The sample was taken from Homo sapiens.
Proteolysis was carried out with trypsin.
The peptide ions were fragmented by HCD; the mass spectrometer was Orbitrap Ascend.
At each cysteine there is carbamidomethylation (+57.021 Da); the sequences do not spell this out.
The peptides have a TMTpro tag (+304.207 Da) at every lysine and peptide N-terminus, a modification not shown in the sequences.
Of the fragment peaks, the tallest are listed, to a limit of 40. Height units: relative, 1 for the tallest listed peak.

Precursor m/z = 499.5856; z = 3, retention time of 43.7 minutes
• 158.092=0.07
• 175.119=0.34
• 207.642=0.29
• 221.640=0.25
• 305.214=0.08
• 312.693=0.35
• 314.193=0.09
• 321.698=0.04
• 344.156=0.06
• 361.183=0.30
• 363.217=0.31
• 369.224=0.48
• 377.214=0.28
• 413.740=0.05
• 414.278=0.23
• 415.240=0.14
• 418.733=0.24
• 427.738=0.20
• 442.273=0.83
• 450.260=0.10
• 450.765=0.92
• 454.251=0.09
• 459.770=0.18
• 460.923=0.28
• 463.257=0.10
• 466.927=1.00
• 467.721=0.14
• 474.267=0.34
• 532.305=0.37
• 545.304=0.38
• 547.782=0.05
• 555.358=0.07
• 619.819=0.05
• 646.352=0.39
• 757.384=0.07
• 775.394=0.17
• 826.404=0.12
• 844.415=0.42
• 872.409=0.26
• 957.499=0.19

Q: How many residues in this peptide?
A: 10 residues in total.

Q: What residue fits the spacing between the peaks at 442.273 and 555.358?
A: Gap: 113.085 | Match: leucine or isoleucine (L/I) | Residue mass: 113.084

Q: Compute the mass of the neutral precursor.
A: Multiplying (m/z − 1.00728) by 3 gives a neutral mass of 1495.735 Da.

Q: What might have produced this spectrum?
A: HLS[Phospho]ETALGER (very strong)

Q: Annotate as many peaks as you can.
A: parent-H3PO4³⁺ = 466.927; b1 = 442.273; y8-H3PO4 = 844.415; y6 = 646.352; y5 = 545.304; b3-H3PO4²⁺ = 312.693; y1 = 175.119; y4 = 474.267; y3 = 361.183; b4-H3PO4²⁺ = 377.214; b1²⁺ = 221.640; a1 = 414.278; b5-H3PO4²⁺ = 427.738; y9-H3PO4 = 957.499; y7 = 775.394; b5-H2O²⁺ = 467.721; b6-H3PO4²⁺ = 463.257; tag ion = 305.214; b2 = 555.358; y1-NH3 = 158.092; y7-H2O = 757.384; y3-NH3 = 344.156